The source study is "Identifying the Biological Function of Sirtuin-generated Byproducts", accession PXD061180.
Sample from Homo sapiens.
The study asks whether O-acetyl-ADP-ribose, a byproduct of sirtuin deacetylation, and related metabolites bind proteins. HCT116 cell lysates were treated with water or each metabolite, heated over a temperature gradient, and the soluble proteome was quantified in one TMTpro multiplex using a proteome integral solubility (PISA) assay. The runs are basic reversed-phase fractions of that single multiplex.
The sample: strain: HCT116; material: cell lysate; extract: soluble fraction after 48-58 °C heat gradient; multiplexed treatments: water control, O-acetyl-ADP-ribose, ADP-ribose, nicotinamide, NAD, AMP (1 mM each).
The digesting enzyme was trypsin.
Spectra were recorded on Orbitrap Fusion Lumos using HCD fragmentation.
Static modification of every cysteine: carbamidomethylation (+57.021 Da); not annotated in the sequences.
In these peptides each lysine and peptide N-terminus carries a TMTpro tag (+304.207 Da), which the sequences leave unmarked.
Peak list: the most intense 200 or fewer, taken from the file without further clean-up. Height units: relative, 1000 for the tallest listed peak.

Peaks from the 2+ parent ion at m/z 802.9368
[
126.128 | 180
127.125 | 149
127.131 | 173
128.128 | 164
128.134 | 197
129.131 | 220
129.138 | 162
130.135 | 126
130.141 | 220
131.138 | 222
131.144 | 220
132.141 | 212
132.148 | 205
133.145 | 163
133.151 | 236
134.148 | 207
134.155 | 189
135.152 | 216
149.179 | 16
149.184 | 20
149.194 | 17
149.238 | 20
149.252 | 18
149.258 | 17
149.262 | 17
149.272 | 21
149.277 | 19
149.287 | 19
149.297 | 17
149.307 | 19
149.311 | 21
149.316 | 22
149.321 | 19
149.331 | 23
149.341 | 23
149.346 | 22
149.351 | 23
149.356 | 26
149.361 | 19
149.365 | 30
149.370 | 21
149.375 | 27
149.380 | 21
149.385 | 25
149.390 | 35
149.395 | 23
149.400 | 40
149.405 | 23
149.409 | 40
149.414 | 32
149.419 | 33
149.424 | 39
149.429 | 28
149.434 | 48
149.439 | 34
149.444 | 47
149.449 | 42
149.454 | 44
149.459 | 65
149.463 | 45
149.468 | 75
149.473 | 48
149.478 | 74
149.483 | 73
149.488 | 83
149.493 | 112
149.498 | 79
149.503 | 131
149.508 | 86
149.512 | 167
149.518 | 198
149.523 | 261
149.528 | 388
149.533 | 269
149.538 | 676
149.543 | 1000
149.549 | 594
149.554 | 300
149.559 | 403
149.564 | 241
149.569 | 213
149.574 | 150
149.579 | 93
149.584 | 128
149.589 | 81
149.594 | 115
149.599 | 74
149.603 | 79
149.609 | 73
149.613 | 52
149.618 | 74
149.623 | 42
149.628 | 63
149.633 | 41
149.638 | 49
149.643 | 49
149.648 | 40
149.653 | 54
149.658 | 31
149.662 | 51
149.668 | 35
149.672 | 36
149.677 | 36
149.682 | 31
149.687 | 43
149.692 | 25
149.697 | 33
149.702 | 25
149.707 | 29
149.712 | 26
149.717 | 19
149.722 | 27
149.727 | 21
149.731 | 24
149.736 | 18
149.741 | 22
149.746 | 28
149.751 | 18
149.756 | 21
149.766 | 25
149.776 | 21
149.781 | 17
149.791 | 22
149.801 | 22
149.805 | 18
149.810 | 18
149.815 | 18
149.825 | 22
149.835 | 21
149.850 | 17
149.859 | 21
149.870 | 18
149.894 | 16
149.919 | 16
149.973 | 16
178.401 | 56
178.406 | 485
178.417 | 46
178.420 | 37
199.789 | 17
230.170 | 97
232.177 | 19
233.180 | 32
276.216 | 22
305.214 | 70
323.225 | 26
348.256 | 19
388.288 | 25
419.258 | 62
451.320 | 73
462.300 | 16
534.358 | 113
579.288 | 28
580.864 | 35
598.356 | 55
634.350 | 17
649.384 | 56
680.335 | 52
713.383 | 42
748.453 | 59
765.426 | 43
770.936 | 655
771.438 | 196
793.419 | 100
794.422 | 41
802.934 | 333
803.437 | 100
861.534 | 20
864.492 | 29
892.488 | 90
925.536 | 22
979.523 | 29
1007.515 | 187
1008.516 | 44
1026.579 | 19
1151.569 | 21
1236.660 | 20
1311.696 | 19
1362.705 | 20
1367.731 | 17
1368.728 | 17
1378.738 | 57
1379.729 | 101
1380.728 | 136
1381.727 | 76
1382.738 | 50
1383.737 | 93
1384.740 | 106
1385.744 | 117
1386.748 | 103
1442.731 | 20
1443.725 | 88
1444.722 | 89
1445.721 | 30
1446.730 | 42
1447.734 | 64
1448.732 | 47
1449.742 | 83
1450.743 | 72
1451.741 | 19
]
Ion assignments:
| m/z | ion |
|---|---|
| 770.936 | p-64^2+ |
| 802.934 | p^2+ |
| 133.151 | reporter ion |
| 131.138 | reporter ion |
| 129.131 | reporter ion |
| 131.144 | reporter ion |
| 130.141 | reporter ion |
| 135.152 | reporter ion |
| 132.141 | reporter ion |
| 134.148 | reporter ion |
| 132.148 | reporter ion |
| 128.134 | reporter ion |
| 771.438 | p-64^2+ 13C |
| 134.155 | reporter ion |
| 1007.515 | b6 |
| 126.128 | reporter ion |
| 127.131 | reporter ion |
| 128.128 | reporter ion |
| 133.145 | reporter ion |
| 129.138 | reporter ion |
| 127.125 | reporter ion |
| 130.135 | reporter ion |
| 534.358 | y2-64 |
| 803.437 | p^2+ 13C |
| 793.419 | b4 |
| 892.488 | b5 |
| 451.320 | y1 |
| 305.214 | tag ion |
| 419.258 | b1 |
| 748.453 | y4-64 |
| 649.384 | y3-64 |
| 598.356 | y2 |
| 680.335 | b3 |
| 1008.516 | b6 13C |
| 765.426 | a4 |
| 713.383 | y3 |
| 794.422 | b4 13C |
| 979.523 | a6 |
| 864.492 | a5 |
| 579.288 | b2 |
| 925.536 | y5 |
| 861.534 | y5-64 |
| 1026.579 | y6 |
Suggested sequence: NCTLVDM(+15.99)K
Certainty: 85%
Other candidates: another sequence or form, 15%
Formula: C55[13C]14H119N13[15N]4O21S2
Calculated mass: 1603.8559 Da
Precursor mass error: +2.0 ppm
Explained intensity: 35%
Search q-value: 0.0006
Species: Homo sapiens
Observed mass: 1603.859 Da
Peptide ends: one end was not made by the enzyme
Order not fixed by the main ion series: none